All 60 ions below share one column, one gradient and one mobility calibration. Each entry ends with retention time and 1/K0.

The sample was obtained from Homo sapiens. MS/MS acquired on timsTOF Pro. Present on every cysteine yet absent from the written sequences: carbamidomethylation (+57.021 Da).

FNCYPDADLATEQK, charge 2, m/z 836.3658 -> 1/K0 1.066, RT 46.7 min
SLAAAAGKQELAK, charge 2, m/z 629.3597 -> 1/K0 1.008, RT 24.7 min
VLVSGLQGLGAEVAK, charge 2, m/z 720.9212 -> 1/K0 1.007, RT 65.8 min
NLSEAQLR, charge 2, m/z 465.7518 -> 1/K0 0.804, RT 27.5 min
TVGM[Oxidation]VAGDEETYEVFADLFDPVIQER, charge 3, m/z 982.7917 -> 1/K0 1.132, RT 106.9 min
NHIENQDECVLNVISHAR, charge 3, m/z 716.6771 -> 1/K0 0.965, RT 52.1 min
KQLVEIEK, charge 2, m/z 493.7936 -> 1/K0 0.840, RT 24.3 min
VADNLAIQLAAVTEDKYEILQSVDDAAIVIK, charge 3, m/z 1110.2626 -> 1/K0 1.150, RT 105.0 min
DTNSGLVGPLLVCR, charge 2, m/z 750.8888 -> 1/K0 1.001, RT 69.9 min
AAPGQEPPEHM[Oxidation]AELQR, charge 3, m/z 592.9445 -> 1/K0 0.839, RT 25.7 min
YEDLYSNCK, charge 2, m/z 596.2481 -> 1/K0 0.895, RT 29.1 min
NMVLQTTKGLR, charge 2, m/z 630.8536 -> 1/K0 0.962, RT 34.2 min
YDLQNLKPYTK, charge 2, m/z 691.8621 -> 1/K0 0.995, RT 44.3 min
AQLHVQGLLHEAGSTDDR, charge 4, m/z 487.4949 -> 1/K0 0.822, RT 42.5 min
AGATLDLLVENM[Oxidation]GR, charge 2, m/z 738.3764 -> 1/K0 1.000, RT 61.4 min
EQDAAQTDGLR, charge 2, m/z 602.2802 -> 1/K0 0.895, RT 22.0 min
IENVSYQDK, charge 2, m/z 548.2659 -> 1/K0 0.852, RT 24.5 min
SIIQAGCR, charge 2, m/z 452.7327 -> 1/K0 0.788, RT 24.2 min
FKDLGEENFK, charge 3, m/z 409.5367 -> 1/K0 0.770, RT 35.6 min
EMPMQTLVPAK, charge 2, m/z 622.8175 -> 1/K0 0.917, RT 54.9 min
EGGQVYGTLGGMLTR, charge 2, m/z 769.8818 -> 1/K0 1.018, RT 63.5 min
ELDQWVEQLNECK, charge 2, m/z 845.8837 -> 1/K0 1.059, RT 67.6 min
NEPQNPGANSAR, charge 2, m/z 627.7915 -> 1/K0 0.905, RT 13.5 min
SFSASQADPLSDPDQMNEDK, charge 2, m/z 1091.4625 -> 1/K0 1.185, RT 53.7 min
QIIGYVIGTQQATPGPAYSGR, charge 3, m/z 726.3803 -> 1/K0 0.937, RT 64.3 min
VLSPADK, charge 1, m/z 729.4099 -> 1/K0 1.106, RT 15.0 min
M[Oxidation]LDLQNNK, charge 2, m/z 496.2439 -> 1/K0 0.825, RT 22.2 min
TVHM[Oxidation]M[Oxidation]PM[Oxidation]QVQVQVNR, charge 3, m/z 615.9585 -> 1/K0 0.827, RT 28.3 min
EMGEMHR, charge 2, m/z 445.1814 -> 1/K0 0.783, RT 3.8 min
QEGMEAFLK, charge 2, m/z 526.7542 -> 1/K0 0.864, RT 50.0 min
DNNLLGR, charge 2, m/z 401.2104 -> 1/K0 0.764, RT 29.0 min
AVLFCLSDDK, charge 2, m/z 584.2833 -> 1/K0 0.897, RT 57.9 min
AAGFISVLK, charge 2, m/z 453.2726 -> 1/K0 0.815, RT 36.5 min
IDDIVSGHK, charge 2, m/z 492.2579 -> 1/K0 0.837, RT 22.4 min
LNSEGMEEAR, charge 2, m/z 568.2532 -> 1/K0 0.855, RT 23.2 min
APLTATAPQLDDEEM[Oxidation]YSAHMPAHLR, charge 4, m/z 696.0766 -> 1/K0 0.892, RT 57.3 min
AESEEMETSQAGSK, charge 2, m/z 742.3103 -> 1/K0 0.963, RT 18.3 min
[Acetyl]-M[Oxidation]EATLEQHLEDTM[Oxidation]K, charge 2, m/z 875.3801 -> 1/K0 1.124, RT 49.5 min
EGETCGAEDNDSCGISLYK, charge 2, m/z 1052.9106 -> 1/K0 1.155, RT 45.4 min
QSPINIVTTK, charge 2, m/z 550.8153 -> 1/K0 0.857, RT 42.6 min
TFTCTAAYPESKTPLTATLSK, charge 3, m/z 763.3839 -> 1/K0 0.929, RT 55.2 min
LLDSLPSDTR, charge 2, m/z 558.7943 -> 1/K0 0.905, RT 44.6 min
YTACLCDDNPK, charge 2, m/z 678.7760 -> 1/K0 0.961, RT 30.4 min
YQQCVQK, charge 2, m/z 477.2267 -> 1/K0 0.824, RT 3.9 min
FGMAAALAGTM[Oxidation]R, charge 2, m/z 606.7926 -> 1/K0 0.928, RT 50.2 min
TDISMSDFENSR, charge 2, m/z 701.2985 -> 1/K0 0.970, RT 49.9 min
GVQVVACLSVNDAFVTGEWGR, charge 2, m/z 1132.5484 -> 1/K0 1.233, RT 87.5 min
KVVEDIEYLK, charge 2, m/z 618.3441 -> 1/K0 0.956, RT 42.2 min
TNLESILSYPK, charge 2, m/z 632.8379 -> 1/K0 0.957, RT 67.0 min
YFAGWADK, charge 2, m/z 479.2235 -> 1/K0 0.803, RT 42.9 min
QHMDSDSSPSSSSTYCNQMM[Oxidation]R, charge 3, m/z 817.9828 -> 1/K0 0.891, RT 26.4 min
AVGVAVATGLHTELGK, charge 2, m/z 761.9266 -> 1/K0 1.092, RT 49.8 min
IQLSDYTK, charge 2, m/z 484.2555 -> 1/K0 0.839, RT 39.4 min
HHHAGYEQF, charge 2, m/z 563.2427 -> 1/K0 0.860, RT 13.8 min
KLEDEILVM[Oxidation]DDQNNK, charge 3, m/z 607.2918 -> 1/K0 0.814, RT 42.8 min
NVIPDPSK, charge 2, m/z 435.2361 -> 1/K0 0.770, RT 30.5 min
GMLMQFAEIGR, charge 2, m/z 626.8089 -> 1/K0 0.926, RT 71.7 min
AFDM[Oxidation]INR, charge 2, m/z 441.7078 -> 1/K0 0.774, RT 26.8 min
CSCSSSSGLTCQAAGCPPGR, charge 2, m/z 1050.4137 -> 1/K0 1.147, RT 30.3 min
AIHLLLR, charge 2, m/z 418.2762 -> 1/K0 0.802, RT 39.6 min